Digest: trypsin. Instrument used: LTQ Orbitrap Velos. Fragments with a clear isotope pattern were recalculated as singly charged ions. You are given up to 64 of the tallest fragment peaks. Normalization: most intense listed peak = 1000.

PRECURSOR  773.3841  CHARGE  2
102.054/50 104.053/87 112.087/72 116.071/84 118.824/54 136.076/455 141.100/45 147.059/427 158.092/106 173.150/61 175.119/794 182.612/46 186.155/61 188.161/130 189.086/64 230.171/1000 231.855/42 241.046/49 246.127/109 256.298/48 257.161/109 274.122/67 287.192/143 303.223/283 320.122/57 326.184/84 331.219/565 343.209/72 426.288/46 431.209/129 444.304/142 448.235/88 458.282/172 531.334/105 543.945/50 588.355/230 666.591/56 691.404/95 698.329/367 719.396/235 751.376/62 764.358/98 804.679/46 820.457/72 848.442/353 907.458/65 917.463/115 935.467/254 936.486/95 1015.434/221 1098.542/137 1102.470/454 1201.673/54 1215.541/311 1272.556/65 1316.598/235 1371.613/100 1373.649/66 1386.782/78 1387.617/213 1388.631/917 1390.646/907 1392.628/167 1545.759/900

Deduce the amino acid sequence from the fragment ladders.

With a charge of 2+, the precursor at m/z 773.3841 amounts to 1544.754 Da as a neutral molecule.

y ladder from the C-terminus, baseline water + proton = 19.018:
y1 175.119: +156.101 = R
y3 448.235: +273.116 = a gap that could be C(+71.04) + V, or S + W
y5 698.329: +250.094 = a gap that could be S + Y
y? 1015.434: +317.105 = a gap that could be M + W
y? 1102.470: +87.036 = S
y? 1215.541: +113.071 = L/I
Spacing between the final y ion and MH+: 330.22 = T with the terminal +229.16

b ladder (N-terminus first), start = proton (1.007):
b1 331.219: +330.212 = T with the terminal +229.16
b2 444.304: +113.085 = L/I
b3 531.334: +87.030 = S
b4 588.355: +57.021 = G
b5 719.396: +131.041 = M
b6 848.442: +129.046 = E
b7 935.467: +87.025 = S
b8 1098.542: +163.075 = Y
What is left from the last b ion to MH+ less water: 429.21 = unidentified residues

That gives (tmt)-TLSGMESY[273.116 Da]R; these steps do not settle the rest. I and L are not distinguished.

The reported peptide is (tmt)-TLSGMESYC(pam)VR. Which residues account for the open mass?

Gap 273.116 -> C(pam)V (273.115)
Peptide mass: 1544.753 Da (calculated).

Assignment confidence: high, 99%
Identified fragments: tag ion = 230.171; precursor = 1545.759; y(1) = 175.119; b(1) = 331.219; immonium Y = 136.076; y(9) = 1102.470; y(5) = 698.329; b(6) = 848.442; y(10) = 1215.541; a(1) = 303.223; b(7) = 935.467; b(5) = 719.396; b(4) = 588.355; y(8) = 1015.434; b(2) = 444.304; b(8) = 1098.542; y(3)-17 = 431.209; b(7)-18 = 917.463; y(2)-17 = 257.161; int C(pam)V-28 = 246.127; y(1)-17 = 158.092; b(3) = 531.334; a(5) = 691.404; y(3) = 448.235; immonium M = 104.053; immonium R-17 = 112.087; int C(pam)V = 274.122; immonium E = 102.054; b(2)-18 = 426.288